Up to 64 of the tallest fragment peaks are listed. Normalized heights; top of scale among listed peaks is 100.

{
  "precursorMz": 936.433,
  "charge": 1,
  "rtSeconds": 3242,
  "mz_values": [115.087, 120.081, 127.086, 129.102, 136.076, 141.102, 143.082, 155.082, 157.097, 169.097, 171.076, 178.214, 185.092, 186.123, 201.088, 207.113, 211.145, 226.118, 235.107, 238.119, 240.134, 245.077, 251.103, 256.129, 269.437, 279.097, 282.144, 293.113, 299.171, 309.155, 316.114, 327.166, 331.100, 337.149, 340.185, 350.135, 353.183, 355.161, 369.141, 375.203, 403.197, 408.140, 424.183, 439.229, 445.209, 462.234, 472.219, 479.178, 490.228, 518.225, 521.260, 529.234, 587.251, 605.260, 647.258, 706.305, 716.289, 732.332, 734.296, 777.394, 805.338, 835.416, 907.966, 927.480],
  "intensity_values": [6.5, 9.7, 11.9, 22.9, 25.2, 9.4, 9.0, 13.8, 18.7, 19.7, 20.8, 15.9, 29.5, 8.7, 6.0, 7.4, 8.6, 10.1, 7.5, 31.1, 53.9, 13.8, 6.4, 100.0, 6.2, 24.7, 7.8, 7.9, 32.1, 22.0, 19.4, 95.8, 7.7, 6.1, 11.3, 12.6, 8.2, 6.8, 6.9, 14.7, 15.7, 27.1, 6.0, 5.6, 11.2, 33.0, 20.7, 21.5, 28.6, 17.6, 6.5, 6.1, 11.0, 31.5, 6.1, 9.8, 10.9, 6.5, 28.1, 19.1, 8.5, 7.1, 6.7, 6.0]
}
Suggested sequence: SPAAYDEAL (0.99)
Modified residues: none | Theoretical neutral mass: 935.4236 Da | Explained intensity: 61% | Bond coverage: 7 of 8 | Source protein: Uncharacterized protein ZSWIM9 (ZSWIM9, Q86XI8) | Location: 354-362 | Observed mass: 935.426 Da
Ion assignments: imm Y (136.076) | a2 (157.097) | b2 (185.092) | int PAA (240.134) | b3 (256.129) | a4 (299.171) | b4-H2O (309.155) | int DEA (316.114) | b4 (327.166) | int AYD (350.135) | int PAAY (403.197) | int YDE (408.140) | a5 (462.234) | b5-H2O (472.219) | int AYDE (479.178) | b5 (490.228) | int PAAYD (518.225) | b6-H2O (587.251) | b6 (605.260) | a7 (706.305) | b7-H2O (716.289) | b7 (734.296) | b8 (805.338)

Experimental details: The sample under study is from Homo sapiens. The sample: extract: HLA-I bound peptides (immunoprecipitation). The experiment did not involve protease digestion of the sample. Fragmentation: HCD; instrument: Orbitrap Fusion Lumos.